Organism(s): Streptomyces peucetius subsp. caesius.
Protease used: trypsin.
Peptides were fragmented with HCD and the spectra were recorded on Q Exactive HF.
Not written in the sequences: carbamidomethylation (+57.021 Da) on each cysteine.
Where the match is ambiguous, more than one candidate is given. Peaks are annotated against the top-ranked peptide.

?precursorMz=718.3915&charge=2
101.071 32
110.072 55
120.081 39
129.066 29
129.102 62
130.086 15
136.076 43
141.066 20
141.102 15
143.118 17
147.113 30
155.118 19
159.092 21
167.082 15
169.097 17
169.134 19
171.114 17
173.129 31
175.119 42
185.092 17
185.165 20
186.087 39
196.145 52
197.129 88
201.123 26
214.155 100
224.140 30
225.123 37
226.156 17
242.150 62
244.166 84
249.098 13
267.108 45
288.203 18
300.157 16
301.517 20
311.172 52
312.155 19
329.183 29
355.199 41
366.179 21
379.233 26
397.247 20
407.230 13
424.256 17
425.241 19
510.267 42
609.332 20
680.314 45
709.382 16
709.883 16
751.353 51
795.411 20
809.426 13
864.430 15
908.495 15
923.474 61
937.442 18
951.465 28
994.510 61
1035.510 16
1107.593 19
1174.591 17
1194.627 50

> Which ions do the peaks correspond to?
a1 101.071
immonium H 110.072
internal AG 129.066
y1-H2O 129.102
y1-NH3 130.086
y1 147.113
immonium W 159.092
internal LS-CO 173.129
internal LS 201.123
a2 214.155
b2-H2O 224.140
b2-NH3 225.123
y2-H2O 226.156
b2 242.150
y2 244.166
internal HE-H2O 249.098
internal HE 267.108
b3-H2O 311.172
b3-NH3 312.155
b3 329.183
y3-H2O 355.199
internal VHE 366.179
b4-H2O 424.256
b4-NH3 425.241
y4 510.267
y5 609.332
prec-H2O^2+ 709.382
prec-H2O^2+ 13C 709.883
y6 795.411
b8-H2O 809.426
b9-H2O 908.495
y8 923.474
y9 994.510
y10 1107.593
b11-H2O 1174.591
y11 1194.627

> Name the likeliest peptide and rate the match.
QLSIAGAWVHEPK (confident, 99%)

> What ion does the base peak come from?
The peak at m/z 214.155 is a2: the first 2 residues (QL), charge 1+, minus CO.

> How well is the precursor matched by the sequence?
The computed m/z is 718.3883; the error is therefore +4.5 ppm.

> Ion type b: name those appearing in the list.
b2 and b3.